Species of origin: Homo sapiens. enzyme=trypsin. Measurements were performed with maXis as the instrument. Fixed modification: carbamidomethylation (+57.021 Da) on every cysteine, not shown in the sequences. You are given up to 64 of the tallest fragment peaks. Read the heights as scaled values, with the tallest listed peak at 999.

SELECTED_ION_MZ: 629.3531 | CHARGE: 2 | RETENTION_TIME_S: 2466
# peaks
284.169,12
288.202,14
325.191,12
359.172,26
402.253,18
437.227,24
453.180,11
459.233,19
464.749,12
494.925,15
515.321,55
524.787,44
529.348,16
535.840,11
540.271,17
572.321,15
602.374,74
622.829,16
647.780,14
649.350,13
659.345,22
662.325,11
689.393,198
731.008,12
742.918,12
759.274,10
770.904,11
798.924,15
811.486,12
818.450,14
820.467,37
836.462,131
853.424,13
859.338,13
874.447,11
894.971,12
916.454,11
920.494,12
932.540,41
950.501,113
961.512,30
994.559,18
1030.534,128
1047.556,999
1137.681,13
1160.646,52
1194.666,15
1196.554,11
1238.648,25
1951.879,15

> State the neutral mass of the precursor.
The neutral mass is 1256.692 Da, from (m/z − 1.00728) × 2.

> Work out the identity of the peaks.
288.202 (y(2)+ +LR) | 402.253 (y(3)+ +N) | 515.321 (y(4)+ +L) | 689.393 (y(6)+ +SS) | 836.462 (y(7)+ +F) | 950.501 (y(8)+ +N) | 1047.556 (y(9)+ +P) | 1160.646 (y(10)+ +L) | 818.450 (y(7)-H2O+) | 1030.534 (y(9)-NH3+) | 572.321 (y(10)-NH3++) | 359.172 (internal PNF)

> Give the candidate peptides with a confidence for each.
1. PLPNFSSLNLR (0.99)

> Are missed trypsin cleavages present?
No, none.

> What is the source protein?
Vimentin (VIM, P08670), residues 414 to 424.

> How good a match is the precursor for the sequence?
We calculate m/z 629.3511, so the error is +3.1 ppm.